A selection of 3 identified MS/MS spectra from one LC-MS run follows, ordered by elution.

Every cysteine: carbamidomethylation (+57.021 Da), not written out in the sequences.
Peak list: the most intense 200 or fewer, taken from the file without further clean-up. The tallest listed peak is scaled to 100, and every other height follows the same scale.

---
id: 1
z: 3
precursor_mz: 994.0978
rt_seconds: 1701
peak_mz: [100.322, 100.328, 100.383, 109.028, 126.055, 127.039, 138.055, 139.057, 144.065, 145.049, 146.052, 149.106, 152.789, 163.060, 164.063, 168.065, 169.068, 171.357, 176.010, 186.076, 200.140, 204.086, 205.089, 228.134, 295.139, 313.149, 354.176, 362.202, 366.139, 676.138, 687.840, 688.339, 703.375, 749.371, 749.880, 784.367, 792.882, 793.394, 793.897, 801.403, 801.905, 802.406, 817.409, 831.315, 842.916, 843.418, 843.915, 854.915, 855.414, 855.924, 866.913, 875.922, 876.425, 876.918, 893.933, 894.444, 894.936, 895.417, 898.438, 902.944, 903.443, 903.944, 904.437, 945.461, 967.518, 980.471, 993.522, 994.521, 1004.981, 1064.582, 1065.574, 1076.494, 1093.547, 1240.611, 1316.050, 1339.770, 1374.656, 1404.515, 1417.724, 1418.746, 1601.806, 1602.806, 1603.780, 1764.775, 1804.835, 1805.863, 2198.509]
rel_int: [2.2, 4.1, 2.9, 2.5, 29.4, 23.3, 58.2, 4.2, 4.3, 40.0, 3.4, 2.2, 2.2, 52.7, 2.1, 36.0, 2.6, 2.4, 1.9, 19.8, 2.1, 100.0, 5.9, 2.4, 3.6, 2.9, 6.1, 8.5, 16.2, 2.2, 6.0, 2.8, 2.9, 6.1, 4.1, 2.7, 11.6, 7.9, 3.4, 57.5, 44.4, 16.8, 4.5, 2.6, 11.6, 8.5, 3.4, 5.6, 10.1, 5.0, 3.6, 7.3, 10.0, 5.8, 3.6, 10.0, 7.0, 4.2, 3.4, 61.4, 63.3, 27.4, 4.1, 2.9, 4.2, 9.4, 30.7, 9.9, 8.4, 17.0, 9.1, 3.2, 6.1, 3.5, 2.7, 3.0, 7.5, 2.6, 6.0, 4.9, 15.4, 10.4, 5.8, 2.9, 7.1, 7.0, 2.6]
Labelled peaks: 362.202 (y3 +SQK), 703.375 (y6 +QNV), 817.409 (y7 +N), 980.471 (y8 +Y), 1093.547 (y9 +I), 1374.656 (y12 +SGH), 687.840 (y12 2+), 228.134 (b2 +NI), 1240.611 (b11), 354.176 (b4-H2O), 200.140 (a2), 138.055 (ox HexNAc fragment), 144.065 (ox HexNAc fragment), 168.065 (ox HexNAc-2H2O), 186.076 (ox HexNAc-H2O), 204.086 (ox HexNAc), 366.139 (ox HexHexNAc), 801.403 (Y0 2+), 902.944 (Y1 2+), 1601.806 (Y0), 139.057 (ox HexNAc fragment 13C), 169.068 (ox HexNAc-2H2O 13C), 205.089 (ox HexNAc 13C), 688.339 (y12 2+ 13C), 801.905 (Y0 2+ 13C), 802.406 (Y0 2+ 13C2), 903.443 (Y1 2+ 13C), 903.944 (Y1 2+ 13C2), 1602.806 (Y0 13C)
Putative peptide: NISGHIYNQNVSQK + an N-glycan of composition HexNAc2Hex6 (+1378.476 Da) (site open), strong
Observed mass: 2979.272 Da

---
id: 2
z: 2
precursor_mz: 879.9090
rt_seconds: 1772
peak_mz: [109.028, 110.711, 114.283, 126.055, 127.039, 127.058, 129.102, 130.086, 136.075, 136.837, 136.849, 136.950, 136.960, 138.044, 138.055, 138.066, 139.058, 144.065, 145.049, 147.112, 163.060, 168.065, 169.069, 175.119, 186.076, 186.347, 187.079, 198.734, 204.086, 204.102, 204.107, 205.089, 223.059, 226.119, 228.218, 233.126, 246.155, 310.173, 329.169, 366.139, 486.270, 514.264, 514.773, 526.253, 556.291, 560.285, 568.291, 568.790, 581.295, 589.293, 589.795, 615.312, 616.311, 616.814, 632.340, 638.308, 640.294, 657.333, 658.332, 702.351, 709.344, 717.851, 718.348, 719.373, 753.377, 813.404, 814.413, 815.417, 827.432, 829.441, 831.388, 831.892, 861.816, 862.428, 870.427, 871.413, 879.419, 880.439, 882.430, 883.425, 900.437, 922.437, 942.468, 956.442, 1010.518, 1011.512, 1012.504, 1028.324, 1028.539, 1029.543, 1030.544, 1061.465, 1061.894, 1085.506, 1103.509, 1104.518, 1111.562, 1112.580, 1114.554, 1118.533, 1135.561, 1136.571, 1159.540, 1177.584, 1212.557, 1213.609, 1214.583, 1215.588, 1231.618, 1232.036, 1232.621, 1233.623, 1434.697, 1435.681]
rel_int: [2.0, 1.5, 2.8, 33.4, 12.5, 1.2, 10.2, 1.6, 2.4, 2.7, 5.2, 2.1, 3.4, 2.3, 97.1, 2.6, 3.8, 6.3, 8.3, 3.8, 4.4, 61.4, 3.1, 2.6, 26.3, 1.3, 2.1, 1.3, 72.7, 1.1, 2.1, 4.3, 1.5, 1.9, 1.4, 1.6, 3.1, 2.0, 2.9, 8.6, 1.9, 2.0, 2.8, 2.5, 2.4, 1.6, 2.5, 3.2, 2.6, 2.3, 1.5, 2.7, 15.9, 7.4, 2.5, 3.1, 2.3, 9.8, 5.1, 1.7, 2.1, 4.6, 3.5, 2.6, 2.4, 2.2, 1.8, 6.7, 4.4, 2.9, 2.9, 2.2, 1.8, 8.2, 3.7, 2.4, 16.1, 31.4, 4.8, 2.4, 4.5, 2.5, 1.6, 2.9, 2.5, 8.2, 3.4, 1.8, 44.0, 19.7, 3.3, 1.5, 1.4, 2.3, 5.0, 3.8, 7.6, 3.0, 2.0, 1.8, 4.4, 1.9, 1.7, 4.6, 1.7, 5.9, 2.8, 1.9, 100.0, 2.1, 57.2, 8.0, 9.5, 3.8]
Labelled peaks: 147.112 (y1 +K), 310.173 (y2 +Y), 526.253 (y4 +ES), 640.294 (y5 +N), 753.377 (y6 +L), 900.437 (y7 +F), 632.340 (b5), 719.373 (b6 +S), 882.430 (b7 +Y), 129.102 (y1-H2O), 130.086 (y1-NH3), 486.270 (b4-NH3), 615.312 (b5-NH3), 702.351 (b6-NH3), 138.055 (ox HexNAc fragment), 144.065 (ox HexNAc fragment), 168.065 (ox HexNAc-2H2O), 186.076 (ox HexNAc-H2O), 204.086 (ox HexNAc), 366.139 (ox HexHexNAc), 514.773 (Y0 2+), 616.311 (Y1 2+), 717.851 (Y2 2+), 1028.539 (Y0), 1231.618 (Y1), 1434.697 (Y2), 136.075 (Y immonium), 139.058 (ox HexNAc fragment 13C), 169.069 (ox HexNAc-2H2O 13C), 187.079 (ox HexNAc-H2O 13C), 205.089 (ox HexNAc 13C), 616.814 (Y1 2+ 13C), 718.348 (Y2 2+ 13C), 1029.543 (Y0 13C), 1030.544 (Y0 13C2), 1232.621 (Y1 13C), 1233.623 (Y1 13C2)
Putative peptide: KFLN(HexNAc2Hex2)ESYK, strong
Observed mass: 1757.803 Da

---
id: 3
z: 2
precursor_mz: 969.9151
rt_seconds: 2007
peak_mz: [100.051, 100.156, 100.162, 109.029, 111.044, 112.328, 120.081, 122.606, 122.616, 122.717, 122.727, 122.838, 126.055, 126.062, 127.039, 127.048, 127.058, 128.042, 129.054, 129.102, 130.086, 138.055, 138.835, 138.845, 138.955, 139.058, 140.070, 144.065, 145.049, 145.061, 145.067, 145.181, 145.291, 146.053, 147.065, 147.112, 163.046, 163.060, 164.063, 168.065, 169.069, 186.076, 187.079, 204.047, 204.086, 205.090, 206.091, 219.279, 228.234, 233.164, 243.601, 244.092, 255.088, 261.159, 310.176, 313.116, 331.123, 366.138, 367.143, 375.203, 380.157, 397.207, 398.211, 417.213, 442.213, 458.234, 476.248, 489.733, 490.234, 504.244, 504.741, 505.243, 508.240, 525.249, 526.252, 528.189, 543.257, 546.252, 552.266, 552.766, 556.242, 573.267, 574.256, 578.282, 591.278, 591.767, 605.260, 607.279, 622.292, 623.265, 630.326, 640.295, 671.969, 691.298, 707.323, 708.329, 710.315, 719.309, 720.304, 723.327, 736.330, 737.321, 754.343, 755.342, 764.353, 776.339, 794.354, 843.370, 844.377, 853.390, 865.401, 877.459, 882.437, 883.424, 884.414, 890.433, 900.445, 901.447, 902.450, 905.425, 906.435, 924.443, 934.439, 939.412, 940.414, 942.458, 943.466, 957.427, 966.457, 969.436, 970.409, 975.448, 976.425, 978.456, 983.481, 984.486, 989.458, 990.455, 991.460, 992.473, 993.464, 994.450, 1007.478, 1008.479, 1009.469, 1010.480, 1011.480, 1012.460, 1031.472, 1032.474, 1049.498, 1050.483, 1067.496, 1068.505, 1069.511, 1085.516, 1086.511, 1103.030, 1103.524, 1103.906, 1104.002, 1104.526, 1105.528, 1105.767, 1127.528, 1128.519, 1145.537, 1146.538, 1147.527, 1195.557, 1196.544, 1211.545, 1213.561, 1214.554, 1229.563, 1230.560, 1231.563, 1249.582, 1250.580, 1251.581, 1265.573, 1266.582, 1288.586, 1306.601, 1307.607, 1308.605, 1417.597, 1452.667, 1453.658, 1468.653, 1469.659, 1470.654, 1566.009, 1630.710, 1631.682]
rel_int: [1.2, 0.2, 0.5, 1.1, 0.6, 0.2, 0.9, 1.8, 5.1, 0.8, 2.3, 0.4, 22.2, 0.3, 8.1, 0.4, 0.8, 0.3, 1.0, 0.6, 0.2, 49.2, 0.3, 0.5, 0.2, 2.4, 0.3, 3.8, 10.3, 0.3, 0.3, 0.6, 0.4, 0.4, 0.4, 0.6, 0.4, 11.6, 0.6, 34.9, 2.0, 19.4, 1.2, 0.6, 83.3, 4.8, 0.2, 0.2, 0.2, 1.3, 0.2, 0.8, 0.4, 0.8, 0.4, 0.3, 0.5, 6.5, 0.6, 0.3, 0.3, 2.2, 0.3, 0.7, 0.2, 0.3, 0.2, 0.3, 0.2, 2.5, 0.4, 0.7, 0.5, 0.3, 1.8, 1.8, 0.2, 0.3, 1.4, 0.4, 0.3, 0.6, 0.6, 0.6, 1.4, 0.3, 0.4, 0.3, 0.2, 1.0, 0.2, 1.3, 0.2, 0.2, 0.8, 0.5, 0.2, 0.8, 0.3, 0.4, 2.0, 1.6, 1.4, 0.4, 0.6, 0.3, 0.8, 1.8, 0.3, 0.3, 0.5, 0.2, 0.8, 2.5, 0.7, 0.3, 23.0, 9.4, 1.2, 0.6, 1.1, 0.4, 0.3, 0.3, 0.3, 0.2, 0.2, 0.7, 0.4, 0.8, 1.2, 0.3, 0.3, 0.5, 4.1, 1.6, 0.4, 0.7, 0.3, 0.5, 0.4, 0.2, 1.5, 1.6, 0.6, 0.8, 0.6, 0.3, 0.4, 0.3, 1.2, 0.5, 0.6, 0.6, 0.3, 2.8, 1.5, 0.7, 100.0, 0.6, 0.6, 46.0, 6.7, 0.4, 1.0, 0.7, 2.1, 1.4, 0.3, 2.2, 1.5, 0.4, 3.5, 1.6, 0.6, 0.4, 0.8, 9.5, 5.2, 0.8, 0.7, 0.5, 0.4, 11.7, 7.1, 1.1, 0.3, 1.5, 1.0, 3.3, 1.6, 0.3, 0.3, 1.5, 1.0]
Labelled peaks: 397.207 (y3 +SYK), 526.252 (y4 +E), 640.295 (y5 +N), 504.244 (b4), 591.278 (b5 +S), 754.343 (b6 +Y), 129.102 (y1-H2O), 508.240 (y4-H2O), 736.330 (b6-H2O), 737.321 (b6-NH3), 233.164 (a2), 476.248 (a4), 138.055 (ox HexNAc fragment), 144.065 (ox HexNAc fragment), 168.065 (ox HexNAc-2H2O), 186.076 (ox HexNAc-H2O), 204.086 (ox HexNAc), 366.138 (ox HexHexNAc), 528.189 (ox Hex2HexNAc), 552.266 (Y1 2+), 900.445 (Y0), 1103.524 (Y1), 1249.582 (Y1+Fuc), 1306.601 (Y2), 1452.667 (Y2+Fuc), 1468.653 (Y3), 1630.710 (Y4), 244.092 (internal-NE), 313.116 (internal-NES-H2O), 331.123 (internal-NES), 145.067 (ox HexNAc fragment 13C), 169.069 (ox HexNAc-2H2O 13C), 187.079 (ox HexNAc-H2O 13C), 205.090 (ox HexNAc 13C), 206.091 (ox HexNAc 13C2), 367.143 (ox HexHexNAc 13C), 398.211 (y3 13C), 505.243 (b4 13C), 552.766 (Y1 2+ 13C), 755.342 (b6 13C), 901.447 (Y0 13C), 902.450 (Y0 13C2), 1104.526 (Y1 13C), 1105.528 (Y1 13C2), 1250.580 (Y1+Fuc 13C), 1251.581 (Y1+Fuc 13C2), 1307.607 (Y2 13C), 1308.605 (Y2 13C2), 1453.658 (Y2+Fuc 13C), 1469.659 (Y3 13C), 1470.654 (Y3 13C2)
Putative peptide: FLN(HexNAc2Hex3Fuc1)ESYK, strong
Observed mass: 1937.816 Da

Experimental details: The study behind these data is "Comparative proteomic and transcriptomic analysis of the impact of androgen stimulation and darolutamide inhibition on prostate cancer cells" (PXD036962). Organism of origin: Homo sapiens. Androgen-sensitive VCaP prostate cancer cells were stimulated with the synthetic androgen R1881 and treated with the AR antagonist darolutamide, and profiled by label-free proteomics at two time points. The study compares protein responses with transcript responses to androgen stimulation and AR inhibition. The sample: strain: VCaP; material: prostate cancer cell line. The proteins were cleaved with trypsin. Instrument: Q Exactive Plus; fragmentation: HCD.